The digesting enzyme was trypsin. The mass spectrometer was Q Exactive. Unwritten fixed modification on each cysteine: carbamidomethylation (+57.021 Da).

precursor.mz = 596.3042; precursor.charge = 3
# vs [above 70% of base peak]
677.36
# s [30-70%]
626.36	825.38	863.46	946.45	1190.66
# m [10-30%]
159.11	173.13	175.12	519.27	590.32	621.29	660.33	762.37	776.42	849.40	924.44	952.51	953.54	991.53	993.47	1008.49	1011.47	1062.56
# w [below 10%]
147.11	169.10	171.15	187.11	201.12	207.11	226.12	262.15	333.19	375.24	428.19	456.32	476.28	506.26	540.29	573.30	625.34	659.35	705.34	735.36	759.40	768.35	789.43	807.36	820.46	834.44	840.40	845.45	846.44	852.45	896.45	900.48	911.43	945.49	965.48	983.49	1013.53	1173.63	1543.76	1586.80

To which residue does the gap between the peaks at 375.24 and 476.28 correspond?
A residue mass of 101.05, that of threonine (T), matches the observed gap of 101.04.

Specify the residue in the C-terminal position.
Arginine [R].

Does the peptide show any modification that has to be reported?
No modification to report.

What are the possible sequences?
KYVDDFGVSVSNTISR
Probability: 0.99

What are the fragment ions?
{"int. VS-CO": 159.11, "int. VS-H2O": 169.10, "int. IS-CO": 173.13, "y1+": 175.12, "int. VS": 187.11, "int. IS": 201.12, "y2+": 262.15, "y3+": 375.24, "y4+": 476.28, "b4+": 506.26, "y5-NH3+": 573.30, "y5+": 590.32, "b5+": 621.29, "y6-H2O+": 659.35, "y6-NH3+": 660.33, "y6+": 677.36, "y7-NH3+": 759.40, "b6+": 768.35, "y7+": 776.42, "b7-H2O+": 807.36, "b7+": 825.38, "y8-H2O+": 845.45, "y8+": 863.46, "a8+": 896.45, "b8+": 924.44, "b9-H2O+": 993.47, "b9+": 1011.47}

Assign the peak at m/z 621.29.
The signal at m/z 621.29 is annotated b5+: the first 5 residues (KYVDD), charge 1+.

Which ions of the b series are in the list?
b4, b5, b6, b7, b8 and b9.

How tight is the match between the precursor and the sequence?
The calculated m/z is 596.3039, so the error is +0.6 ppm.